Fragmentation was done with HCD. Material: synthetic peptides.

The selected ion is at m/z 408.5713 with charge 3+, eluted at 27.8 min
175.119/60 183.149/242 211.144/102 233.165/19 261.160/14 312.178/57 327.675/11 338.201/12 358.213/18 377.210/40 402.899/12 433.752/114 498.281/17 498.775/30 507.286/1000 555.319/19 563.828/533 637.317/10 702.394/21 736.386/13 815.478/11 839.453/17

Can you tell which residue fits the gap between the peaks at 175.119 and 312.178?
The gap is 137.059, which matches histidine (H), residue mass 137.059.

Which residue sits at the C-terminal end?
Arginine (R).

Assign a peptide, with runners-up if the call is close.
PLFIVGREHR [99%]

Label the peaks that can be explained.
175.119 is y1 | 183.149 is a2 | 211.144 is b2 | 233.165 is internal LF-CO | 261.160 is internal LF | 312.178 is y2 | 327.675 is y5^2 | 358.213 is b3 | 377.210 is y6^2 | 402.899 is precursor-NH3^3 | 433.752 is y7^2 | 498.281 is y8-H2O^2 | 498.775 is y8-NH3^2 | 507.286 is y8^2 | 555.319 is y9-NH3^2 | 563.828 is y9^2 | 637.317 is y5-NH3 | 736.386 is y6-NH3

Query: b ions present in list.
b2 and b3.

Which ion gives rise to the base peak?
m/z 507.286 corresponds to y8^2, i.e. the last 8 residues (FIVGREHR), charge 2+.

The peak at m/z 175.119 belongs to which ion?
The ion y1 accounts for m/z 175.119: the last residue (R), charge 1+.

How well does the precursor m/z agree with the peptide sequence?
That is an error of -1.1 ppm, since the calculated m/z is 408.5718.